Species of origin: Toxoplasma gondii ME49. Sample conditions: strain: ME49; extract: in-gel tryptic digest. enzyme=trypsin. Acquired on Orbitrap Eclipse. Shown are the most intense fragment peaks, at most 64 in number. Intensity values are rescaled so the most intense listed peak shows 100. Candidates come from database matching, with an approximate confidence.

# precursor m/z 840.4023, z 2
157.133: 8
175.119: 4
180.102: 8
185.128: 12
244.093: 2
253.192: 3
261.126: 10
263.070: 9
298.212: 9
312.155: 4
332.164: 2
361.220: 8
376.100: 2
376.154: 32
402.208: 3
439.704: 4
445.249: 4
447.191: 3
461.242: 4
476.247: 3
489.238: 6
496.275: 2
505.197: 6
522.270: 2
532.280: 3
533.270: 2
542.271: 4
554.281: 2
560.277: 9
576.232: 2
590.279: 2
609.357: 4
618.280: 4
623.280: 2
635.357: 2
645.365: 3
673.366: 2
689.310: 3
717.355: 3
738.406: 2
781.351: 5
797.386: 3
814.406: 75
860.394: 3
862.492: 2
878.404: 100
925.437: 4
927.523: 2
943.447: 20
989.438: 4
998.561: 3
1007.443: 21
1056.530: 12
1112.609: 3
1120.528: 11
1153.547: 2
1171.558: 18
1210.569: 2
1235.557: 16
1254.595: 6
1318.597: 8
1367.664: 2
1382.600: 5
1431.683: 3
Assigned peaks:
ion	m/z
y1 +R	175.12
y3 +SV	361.22
y4 +D	476.25
y5 +M(ox)	623.28
y7 +GT	781.35
y8 +P	878.40
y8 2+	439.70
y9 +E	1007.44
y10 +L	1120.53
y11 +D	1235.56
y11 2+	618.28
y12 +M(ox)	1382.60
b2 +AI	185.13
b3 +L	298.21
b4 +M(ox)	445.25
b5 +D	560.28
b6 +L	673.37
y7-CH4SO	717.36
y8-CH4SO	814.41
y8-H2O	860.39
y9-CH4SO	943.45
y9-H2O	989.44
y10-CH4SO	1056.53
y11-CH4SO	1171.56
y12-CH4SO	1318.60
y13-CH4SO	1431.68
b5-CH4SO	496.28
b5-H2O	542.27
b6-CH4SO	609.36
b7-CH4SO	738.41
a2	157.13
a5	532.28
a6	645.37
int. LM(ox)	261.13
int. M(ox)D	263.07
int. LM(ox)D	376.15
int. ILM(ox)D	489.24
int. M(ox)DLE	505.20
Candidate peptides:
1. AILM(ox)DLEPGTM(ox)DSVR | very high, 99%
Mods: oxidation on M4 and oxidation on M11; Chemical formula: C69H118N18O26S2; Theoretical neutral mass: 1678.7906 Da; Share of listed intensity explained: 86%; Order not fixed by the main ion series: A1-I2, G9-T10, S13-V14